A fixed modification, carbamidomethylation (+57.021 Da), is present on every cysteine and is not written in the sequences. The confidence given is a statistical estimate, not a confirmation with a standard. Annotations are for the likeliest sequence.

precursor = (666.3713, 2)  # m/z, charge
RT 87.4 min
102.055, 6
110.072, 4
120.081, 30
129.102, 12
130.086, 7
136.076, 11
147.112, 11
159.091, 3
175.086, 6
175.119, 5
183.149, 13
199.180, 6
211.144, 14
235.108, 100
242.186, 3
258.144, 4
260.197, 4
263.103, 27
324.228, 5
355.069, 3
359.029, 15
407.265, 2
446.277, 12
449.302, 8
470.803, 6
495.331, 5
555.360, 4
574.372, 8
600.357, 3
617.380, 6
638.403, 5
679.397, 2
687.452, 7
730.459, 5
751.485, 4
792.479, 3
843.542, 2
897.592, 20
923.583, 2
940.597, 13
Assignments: 147.112 -> y1 | 260.197 -> y2 | 446.277 -> y3 | 617.380 -> y4 | 730.459 -> y5 | 843.542 -> y6 | 940.597 -> y7 | 470.803 -> y7^2 | 263.103 -> b2 | 129.102 -> y1-H2O | 130.086 -> y1-NH3 | 242.186 -> y2-H2O | 600.357 -> y4-NH3 | 923.583 -> y7-NH3 | 235.108 -> a2 | 183.149 -> int(PL-CO) | 211.144 -> int(PL) | 324.228 -> int(PLI) | 495.331 -> int(PLIK(+43.01)) | 102.055 -> imm E | 120.081 -> imm F | 159.091 -> imm W
Candidate: DFEPLIK(+43.01)WLK - 0.90
Theoretical neutral mass: 1330.7285 Da
Error: -0.4 ppm
Matched intensity: 71%
Bonds covered: 8 of 9
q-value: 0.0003
Protein: Histidine kinase/HSP90-like ATPase domain-containing protein (DPMN_005153, A0A9D4MS56)

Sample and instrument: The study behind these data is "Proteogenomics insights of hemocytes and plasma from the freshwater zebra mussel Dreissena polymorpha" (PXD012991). Biological source: Dreissena polymorpha. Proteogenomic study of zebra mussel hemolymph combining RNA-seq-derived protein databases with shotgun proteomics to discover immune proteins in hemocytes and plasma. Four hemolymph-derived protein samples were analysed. The peptides come from proteins digested with trypsin. Instrument used: Q Exactive.